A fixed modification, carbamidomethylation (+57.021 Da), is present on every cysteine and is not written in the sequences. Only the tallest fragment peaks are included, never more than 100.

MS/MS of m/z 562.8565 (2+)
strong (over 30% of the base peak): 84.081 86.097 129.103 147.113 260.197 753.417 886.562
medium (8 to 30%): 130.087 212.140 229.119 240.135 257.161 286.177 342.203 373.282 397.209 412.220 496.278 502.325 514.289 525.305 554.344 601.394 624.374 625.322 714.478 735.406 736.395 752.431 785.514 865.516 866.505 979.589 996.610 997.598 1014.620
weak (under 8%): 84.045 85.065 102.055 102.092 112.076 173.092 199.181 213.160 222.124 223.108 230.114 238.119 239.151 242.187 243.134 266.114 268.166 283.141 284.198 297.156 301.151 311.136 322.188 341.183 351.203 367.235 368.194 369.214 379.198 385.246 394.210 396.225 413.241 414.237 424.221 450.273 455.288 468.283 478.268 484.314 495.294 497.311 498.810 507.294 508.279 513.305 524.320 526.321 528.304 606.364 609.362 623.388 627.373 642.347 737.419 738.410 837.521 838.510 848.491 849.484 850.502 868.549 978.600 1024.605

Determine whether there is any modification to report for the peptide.
Yes, it has acetylation on the N-terminus.

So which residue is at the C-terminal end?
Lysine, symbol K.

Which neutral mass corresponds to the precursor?
1123.698 Da, the result of (m/z minus 1.00728) times 2.

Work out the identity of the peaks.
84.05 imm(E-H2O), 84.08 imm(K-NH3), 86.10 imm(L/I), 102.06 imm(E), 129.10 y1-H2O, 130.09 y1-NH3, 147.11 y1, 242.19 y2-H2O, 257.16 a2, 260.20 y2, 373.28 y3, 468.28 IPKE internal, 478.27 b4-NH3, 484.31 y4-H2O, 495.29 b4, 502.33 y4, 554.34 prec-NH3++, 606.36 b5-NH3, 623.39 b5, 735.41 b6-NH3, 752.43 b6, 837.52 a7, 848.49 b7-NH3, 849.48 b7-NH3 M+1, 865.52 b7, 978.60 b8

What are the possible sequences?
[Acetyl]-NKIPKELIK, 90%